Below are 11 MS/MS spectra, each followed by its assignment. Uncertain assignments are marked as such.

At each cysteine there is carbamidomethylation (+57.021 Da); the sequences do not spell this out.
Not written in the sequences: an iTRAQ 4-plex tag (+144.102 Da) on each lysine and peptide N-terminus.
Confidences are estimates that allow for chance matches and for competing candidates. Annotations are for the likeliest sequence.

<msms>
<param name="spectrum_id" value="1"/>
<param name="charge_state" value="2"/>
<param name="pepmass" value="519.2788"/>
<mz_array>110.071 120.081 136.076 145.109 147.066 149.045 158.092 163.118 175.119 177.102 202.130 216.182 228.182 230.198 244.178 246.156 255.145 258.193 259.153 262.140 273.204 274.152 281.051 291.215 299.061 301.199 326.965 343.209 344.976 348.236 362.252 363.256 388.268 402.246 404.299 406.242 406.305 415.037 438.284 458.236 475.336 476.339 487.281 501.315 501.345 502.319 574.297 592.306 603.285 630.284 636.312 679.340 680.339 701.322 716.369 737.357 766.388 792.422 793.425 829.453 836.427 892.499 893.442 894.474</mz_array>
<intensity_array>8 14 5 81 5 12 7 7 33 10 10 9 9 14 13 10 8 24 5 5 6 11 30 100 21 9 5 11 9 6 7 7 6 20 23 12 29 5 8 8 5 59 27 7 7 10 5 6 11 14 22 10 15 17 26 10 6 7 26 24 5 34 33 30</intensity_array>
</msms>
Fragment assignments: 175.119 = y1, 402.246 = y3, 574.297 = y5, 737.357 = y6, 836.427 = y7, 202.130 = b1, 301.199 = b2, 636.312 = b5, 158.092 = y1-NH3, 273.204 = a2, 136.076 = Y immonium, 145.109 = intact tag
Rank 1: GVYGDVQR, fair, 70%

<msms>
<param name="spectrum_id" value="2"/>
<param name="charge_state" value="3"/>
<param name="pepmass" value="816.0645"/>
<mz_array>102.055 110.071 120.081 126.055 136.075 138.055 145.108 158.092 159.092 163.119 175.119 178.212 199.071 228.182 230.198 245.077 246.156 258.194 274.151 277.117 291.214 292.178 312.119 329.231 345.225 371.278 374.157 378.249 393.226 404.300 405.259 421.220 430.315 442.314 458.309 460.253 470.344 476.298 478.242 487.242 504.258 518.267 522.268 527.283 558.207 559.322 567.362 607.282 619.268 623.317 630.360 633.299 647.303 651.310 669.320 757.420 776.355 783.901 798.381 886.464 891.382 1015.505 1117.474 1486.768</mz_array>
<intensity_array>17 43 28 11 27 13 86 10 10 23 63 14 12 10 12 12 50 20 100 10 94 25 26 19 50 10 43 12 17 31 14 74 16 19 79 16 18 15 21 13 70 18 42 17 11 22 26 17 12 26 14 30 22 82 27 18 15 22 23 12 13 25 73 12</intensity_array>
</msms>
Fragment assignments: 175.119 = y1, 246.156 = y2, 518.267 = y5, 776.355 = y7, 891.382 = y8, 1117.474 = y10, 345.225 = b2, 458.309 = b3, 757.420 = b6, 886.464 = b7, 1015.505 = b8, 158.092 = y1-NH3, 430.315 = a3, 558.207 = internal PSDEE, 102.055 = E immonium, 145.108 = intact tag
Rank 1: SLIPSDEEVTLPEDEESGQAR selected as M+1, firm, 99%
Theoretical neutral mass: 2444.1676 Da
Backbone bonds with an ion: 11 of 20

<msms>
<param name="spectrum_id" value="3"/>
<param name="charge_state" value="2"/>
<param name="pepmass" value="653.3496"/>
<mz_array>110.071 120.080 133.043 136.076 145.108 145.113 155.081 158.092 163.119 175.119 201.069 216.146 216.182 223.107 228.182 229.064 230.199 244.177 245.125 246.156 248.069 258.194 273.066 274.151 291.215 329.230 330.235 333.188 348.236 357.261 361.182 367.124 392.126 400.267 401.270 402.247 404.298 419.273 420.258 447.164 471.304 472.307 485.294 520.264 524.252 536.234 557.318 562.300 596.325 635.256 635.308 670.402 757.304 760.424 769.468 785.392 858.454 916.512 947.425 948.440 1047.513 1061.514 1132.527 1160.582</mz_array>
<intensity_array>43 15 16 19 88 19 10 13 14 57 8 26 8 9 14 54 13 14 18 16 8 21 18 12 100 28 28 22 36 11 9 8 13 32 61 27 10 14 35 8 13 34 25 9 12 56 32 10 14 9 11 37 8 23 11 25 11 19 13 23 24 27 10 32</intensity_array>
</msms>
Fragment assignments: no assignments
Rank 1: none found

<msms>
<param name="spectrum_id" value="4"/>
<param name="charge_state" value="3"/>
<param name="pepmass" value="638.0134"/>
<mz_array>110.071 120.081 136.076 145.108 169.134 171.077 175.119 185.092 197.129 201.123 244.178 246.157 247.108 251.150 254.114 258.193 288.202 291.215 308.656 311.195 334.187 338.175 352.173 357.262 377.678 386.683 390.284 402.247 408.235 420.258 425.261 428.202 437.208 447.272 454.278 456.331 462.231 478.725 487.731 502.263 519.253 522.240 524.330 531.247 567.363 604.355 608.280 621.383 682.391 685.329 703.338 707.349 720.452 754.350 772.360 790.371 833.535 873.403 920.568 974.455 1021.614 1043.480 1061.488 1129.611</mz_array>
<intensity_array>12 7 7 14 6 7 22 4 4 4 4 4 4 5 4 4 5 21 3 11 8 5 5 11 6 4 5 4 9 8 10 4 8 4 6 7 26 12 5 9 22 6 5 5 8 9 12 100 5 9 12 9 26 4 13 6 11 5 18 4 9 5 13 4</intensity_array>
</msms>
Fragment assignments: 175.119 = y1, 288.202 = y2, 425.261 = y3, 524.330 = y4, 621.383 = y5, 311.195 = y5^2, 720.452 = y6, 833.535 = y7, 920.568 = y8, 1021.614 = y9, 408.235 = y3-NH3, 604.355 = y5-NH3, 169.134 = internal VP-CO, 197.129 = internal VP, 201.123 = internal SL, 251.150 = internal HL, 334.187 = internal PVH, 447.272 = internal PVHL, 110.071 = H immonium, 120.081 = F immonium, 145.108 = intact tag
Rank 1: APFQS(+27.99)STTSLVPVHLR, speculative, 35%; APFQSS(+27.99)TTSLVPVHLR, speculative, 30%; TTNGPSSTTSLVPVHLR selected as M+1, speculative, 15%

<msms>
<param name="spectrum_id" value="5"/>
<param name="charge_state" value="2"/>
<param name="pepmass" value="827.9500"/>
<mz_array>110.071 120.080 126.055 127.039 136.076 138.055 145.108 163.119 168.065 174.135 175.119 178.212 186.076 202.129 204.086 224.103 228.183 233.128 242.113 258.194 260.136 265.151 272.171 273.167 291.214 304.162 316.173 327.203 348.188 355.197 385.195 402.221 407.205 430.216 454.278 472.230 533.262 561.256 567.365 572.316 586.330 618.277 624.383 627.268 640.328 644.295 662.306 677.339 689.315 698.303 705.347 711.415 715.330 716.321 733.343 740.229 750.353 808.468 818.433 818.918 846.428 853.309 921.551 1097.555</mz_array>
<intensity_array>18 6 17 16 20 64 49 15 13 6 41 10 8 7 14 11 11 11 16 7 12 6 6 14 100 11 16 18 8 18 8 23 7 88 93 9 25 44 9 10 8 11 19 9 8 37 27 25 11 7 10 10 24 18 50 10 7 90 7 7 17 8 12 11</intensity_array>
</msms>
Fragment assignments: 291.214 = y1, 454.278 = y2, 567.365 = y3, 624.383 = y4, 711.415 = y5, 808.468 = y6, 921.551 = y7, 202.129 = b1, 316.173 = b2, 430.216 = b3, 561.256 = b4, 662.306 = b5, 733.343 = b6, 846.428 = b7, 644.295 = b5-H2O, 715.330 = b6-H2O, 716.321 = b6-NH3, 174.135 = a1, 402.221 = a3, 533.262 = a4, 705.347 = a6, 818.433 = a7, 224.103 = internal PSG-H2O, 242.113 = internal PSG, 355.197 = internal LPSG, 136.076 = Y immonium, 145.108 = intact tag
Rank 1: GNNMTALPSGIYK selected as M+1, firm, 99%
Theoretical neutral mass: 1652.8800 Da
Backbone bonds with an ion: 12 of 12

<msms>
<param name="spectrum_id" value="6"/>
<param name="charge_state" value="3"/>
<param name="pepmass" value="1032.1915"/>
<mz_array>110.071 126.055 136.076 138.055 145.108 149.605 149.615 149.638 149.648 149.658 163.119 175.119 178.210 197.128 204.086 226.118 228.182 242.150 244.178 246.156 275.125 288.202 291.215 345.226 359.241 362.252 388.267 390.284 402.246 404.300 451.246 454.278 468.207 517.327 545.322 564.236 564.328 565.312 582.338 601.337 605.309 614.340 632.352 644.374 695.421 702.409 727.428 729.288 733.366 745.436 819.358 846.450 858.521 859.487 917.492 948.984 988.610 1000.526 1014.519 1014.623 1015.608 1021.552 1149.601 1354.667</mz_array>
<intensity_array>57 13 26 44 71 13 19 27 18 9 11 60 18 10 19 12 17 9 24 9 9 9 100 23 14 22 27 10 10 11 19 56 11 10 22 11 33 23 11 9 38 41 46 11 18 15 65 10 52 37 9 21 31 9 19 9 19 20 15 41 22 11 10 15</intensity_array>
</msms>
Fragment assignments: 291.215 = y1, 454.278 = y2, 582.338 = y3, 695.421 = y4, 1021.552 = y6, 1149.601 = y7, 244.178 = b1, 345.226 = b2, 605.309 = b4, 733.366 = b5, 846.450 = b6, 917.492 = b7, 564.328 = y3-H2O, 565.312 = y3-NH3, 1000.526 = b8-H2O, 110.071 = H immonium, 136.076 = Y immonium, 145.108 = intact tag
Rank 1: VTMEQLATVHHEMGHVQYYLQYK selected as M+1, firm, 99%
Theoretical neutral mass: 3092.5456 Da
Backbone bonds with an ion: 12 of 22

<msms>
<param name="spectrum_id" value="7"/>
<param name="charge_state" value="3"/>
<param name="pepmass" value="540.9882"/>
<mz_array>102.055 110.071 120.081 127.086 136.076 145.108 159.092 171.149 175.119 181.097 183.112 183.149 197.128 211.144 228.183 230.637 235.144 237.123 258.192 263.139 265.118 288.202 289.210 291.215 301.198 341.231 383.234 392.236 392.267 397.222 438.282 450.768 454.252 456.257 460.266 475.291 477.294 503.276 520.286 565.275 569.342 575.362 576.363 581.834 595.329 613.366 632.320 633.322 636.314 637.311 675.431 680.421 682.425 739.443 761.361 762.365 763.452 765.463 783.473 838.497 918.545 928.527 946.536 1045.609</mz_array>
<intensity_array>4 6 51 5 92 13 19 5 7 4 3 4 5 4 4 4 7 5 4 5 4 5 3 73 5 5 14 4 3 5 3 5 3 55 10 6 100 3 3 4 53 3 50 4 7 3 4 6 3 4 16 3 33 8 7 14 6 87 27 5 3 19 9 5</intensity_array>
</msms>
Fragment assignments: 291.215 = y1, 477.294 = y2, 576.363 = y3, 675.431 = y4, 838.497 = y5, 341.231 = b2, 456.257 = b3, 569.342 = b4, 682.425 = b5, 783.473 = b6, 946.536 = b7, 1045.609 = b8, 460.266 = y2-NH3, 230.637 = y2-NH3^2, 765.463 = b6-H2O, 928.527 = b7-H2O, 918.545 = a7, 235.144 = internal YV-CO, 237.123 = internal TY-CO, 263.139 = internal YV, 265.118 = internal TY, 136.076 = Y immonium, 159.092 = W immonium, 145.108 = intact tag
Rank 1: PVDILTYVVWK, firm, 99%
Theoretical neutral mass: 1619.9531 Da
Backbone bonds with an ion: 9 of 10

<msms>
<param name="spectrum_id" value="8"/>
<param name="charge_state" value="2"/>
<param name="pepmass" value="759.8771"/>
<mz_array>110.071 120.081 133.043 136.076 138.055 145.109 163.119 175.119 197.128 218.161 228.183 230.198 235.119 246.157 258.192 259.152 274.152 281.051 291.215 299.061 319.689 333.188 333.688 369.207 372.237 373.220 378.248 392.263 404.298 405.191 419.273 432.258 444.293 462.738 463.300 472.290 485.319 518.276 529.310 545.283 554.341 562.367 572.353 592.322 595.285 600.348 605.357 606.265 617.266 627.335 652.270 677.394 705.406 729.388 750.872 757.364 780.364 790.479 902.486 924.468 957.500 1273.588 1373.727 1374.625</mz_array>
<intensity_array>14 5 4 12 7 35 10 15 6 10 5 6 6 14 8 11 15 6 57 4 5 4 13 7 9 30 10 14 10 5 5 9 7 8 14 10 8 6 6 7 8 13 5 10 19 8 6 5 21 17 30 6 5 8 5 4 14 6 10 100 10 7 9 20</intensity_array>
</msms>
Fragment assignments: 291.215 = y1, 419.273 = y3, 605.357 = y4, 924.468 = y7, 462.738 = y7^2, 1273.588 = y10, 246.157 = b1, 333.188 = b2, 595.285 = b4, 218.161 = a1, 750.872 = precursor-H2O^2, 120.081 = F immonium, 145.109 = intact tag
Rank 1: TSFDPAEWGAK plus a sodium ion in place of a proton (+21.982 Da), site not determined, good, 90%

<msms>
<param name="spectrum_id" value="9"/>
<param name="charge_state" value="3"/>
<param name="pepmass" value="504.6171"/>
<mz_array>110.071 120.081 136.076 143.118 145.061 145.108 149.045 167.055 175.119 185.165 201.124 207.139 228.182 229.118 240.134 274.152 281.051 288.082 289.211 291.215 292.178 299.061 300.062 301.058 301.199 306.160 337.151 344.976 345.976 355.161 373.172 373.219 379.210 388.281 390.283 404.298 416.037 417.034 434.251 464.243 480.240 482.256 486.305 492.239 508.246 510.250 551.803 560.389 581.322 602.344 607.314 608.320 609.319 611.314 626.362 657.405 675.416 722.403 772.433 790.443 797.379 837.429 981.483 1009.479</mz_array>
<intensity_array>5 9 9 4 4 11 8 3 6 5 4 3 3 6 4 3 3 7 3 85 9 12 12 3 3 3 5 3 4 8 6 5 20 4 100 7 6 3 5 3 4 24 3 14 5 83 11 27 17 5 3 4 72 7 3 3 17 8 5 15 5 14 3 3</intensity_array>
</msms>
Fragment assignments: 291.215 = y1, 390.283 = y2, 560.389 = y4, 675.416 = y5, 790.443 = y6, 292.178 = b1, 379.210 = b2, 510.250 = b3, 609.319 = b4, 722.403 = b5, 837.429 = b6, 1009.479 = b8, 772.433 = y6-H2O, 492.239 = b3-H2O, 482.256 = a3, 581.322 = a4, 981.483 = a8, 201.124 = internal ID-CO, 229.118 = internal ID, 288.082 = internal DN(+0.98)G, 120.081 = F immonium, 145.108 = intact tag
Rank 1: FSMVIDN(+0.98)GIVK, firm, 99%
Theoretical neutral mass: 1510.8309 Da
Backbone bonds with an ion: 10 of 10

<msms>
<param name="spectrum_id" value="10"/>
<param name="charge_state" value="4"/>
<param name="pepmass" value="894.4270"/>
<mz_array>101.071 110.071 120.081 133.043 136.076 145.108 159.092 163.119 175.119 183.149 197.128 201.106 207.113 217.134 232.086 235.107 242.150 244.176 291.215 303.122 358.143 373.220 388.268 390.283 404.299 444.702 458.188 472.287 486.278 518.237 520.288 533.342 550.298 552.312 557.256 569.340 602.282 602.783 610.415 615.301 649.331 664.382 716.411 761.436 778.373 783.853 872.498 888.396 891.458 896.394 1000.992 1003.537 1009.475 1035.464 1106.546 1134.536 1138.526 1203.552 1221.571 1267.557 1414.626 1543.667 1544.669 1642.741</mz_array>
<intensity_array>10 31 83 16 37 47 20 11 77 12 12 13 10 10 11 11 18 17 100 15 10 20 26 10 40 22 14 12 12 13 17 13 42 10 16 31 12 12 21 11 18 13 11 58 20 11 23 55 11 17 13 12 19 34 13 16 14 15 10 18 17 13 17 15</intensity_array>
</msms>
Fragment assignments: 291.215 = y1, 404.299 = y2, 533.342 = y3, 664.382 = y4, 761.436 = y5, 1106.546 = y8, 615.301 = b4, 888.396 = b7, 444.702 = b7^2, 1035.464 = b8, 518.237 = b8^2, 1134.536 = b9, 1221.571 = b10, 1642.741 = b28^2, 602.783 = y9-NH3^2, 1203.552 = b10-H2O, 602.282 = b10-H2O^2, 783.853 = b13-H2O^2, 207.113 = internal SF-CO, 235.107 = internal SF, 242.150 = internal IQ, 358.143 = internal PME, 486.278 = internal MIQL, 101.071 = Q immonium, 110.071 = H immonium, 120.081 = F immonium, 133.043 = C(cam) immonium, 145.108 = intact tag
Rank 1: HGFETGDFVSFSEVQGMIQLN(+0.98)GCQPMEIK, fair, 70%; HGFETGDFVSFSEVQGMIQ(+0.98)LNGCQPMEIK, speculative, 5%; HGFETGDFVSFSEVQ(+0.98)GMIQLNGCQPMEIK, speculative, 5%

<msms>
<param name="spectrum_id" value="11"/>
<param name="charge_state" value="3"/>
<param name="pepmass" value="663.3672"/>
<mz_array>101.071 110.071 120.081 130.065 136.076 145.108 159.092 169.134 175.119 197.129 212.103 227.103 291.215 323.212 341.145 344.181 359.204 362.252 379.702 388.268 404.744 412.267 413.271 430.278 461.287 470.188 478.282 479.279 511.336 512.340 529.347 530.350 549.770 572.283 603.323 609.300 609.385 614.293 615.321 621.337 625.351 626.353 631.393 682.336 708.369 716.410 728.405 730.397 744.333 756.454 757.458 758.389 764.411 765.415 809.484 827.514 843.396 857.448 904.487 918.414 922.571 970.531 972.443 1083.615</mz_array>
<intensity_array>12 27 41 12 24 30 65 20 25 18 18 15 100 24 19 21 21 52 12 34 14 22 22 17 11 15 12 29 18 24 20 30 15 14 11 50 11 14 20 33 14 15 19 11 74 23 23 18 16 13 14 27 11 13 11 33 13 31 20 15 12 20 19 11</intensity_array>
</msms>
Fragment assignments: 175.119 = y1, 359.204 = y3, 615.321 = y5, 728.405 = y6, 857.448 = y7, 970.531 = y8, 1083.615 = y9, 609.300 = b4, 708.369 = b5, 904.487 = b7, 101.071 = Q immonium, 120.081 = F immonium, 145.108 = intact tag
Rank 1: TFSEVPVLIELQQPSR selected as M+1, good, 90%
Theoretical neutral mass: 1986.0908 Da
Backbone bonds with an ion: 9 of 15

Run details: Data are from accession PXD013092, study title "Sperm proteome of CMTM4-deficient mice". The biological material was derived from Mus musculus. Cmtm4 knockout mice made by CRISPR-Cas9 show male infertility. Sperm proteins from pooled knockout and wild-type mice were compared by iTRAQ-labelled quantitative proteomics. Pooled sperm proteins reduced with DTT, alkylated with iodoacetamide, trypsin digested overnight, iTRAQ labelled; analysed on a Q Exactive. Conditions of this sample: material: sperm; itraq mix: Cmtm4 knockout and wild type. Cleavage enzyme: trypsin. Instrument = Q Exactive.